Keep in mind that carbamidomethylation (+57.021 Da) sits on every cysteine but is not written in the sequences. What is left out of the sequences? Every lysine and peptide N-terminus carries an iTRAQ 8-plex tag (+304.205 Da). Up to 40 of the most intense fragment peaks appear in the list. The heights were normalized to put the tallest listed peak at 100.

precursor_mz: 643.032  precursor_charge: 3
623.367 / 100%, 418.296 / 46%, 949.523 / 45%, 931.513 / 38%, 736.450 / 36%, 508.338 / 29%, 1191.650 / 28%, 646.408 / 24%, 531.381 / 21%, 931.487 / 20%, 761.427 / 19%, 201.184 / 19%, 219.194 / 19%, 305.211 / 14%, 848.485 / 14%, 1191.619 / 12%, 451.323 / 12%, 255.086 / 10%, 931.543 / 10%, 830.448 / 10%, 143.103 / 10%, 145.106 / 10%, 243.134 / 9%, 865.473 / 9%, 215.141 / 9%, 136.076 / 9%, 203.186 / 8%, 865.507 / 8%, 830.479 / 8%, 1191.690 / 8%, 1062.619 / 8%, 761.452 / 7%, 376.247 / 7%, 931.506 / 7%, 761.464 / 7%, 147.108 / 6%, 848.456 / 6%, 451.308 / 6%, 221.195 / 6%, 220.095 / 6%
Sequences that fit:
1. ILDDSTLEIN[+0.9840]GK [99%]
PTMs: deamidation on N10; Backbone bonds with an ion: 11 of 11; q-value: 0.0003
Annotation: 215.141 (int. TL) | 243.134 (int. LE) | 305.211 (whole tag) | 418.296 (b1) | 451.323 (y1) | 508.338 (y2) | 531.381 (b2) | 623.367 (y3) | 646.408 (b3) | 736.450 (y4) | 761.427 (b4) | 830.448 (b5-H2O) | 848.456 (b5) | 865.507 (y5) | 931.506 (b6-H2O) | 949.523 (b6) | 1062.619 (b7) | 1191.650 (b8)

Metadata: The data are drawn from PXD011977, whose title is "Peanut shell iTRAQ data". The analysed material came from Arachis hypogaea. Peptides were generated by digestion with trypsin. Source instrument: TripleTOF 5600.